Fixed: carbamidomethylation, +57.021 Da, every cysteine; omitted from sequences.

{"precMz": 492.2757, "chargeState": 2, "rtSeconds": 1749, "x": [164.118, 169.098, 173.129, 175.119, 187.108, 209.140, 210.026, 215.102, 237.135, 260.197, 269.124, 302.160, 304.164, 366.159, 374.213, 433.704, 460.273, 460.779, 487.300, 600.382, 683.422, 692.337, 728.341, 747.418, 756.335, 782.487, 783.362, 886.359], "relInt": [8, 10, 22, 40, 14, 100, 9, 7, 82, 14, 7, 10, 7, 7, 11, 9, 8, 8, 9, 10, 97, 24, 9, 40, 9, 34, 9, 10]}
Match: HVM(ox)IIAQR (very strong, 99%)
Modified residues: oxidation on M3
Monoisotopic mass: 982.5382 Da
Share of listed intensity explained: 69%
Cleavages seen: 5 of 7
Measured neutral mass: 982.537 Da
Residues the ladder does not order: H1-V2, A6-Q7
Annotated peaks:
y1: 175.119
a2: 209.140
b2: 237.135
b3-H2O: 366.159
y3: 374.213
y4: 487.300
y5: 600.382
y6-CH4SO: 683.422
y6: 747.418
y7-CH4SO: 782.487

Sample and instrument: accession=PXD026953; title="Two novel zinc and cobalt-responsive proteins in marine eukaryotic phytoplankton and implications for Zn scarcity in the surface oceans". The sample: organism: Thalassiosira pseudonana; strain: CCMP1335; material: whole cells; treatment: cobalt added (no zinc); time: log phase; medium: EDTA-buffered trace metal seawater medium. Digestion was done with trypsin. The experiment used Q Exactive as its mass spectrometer.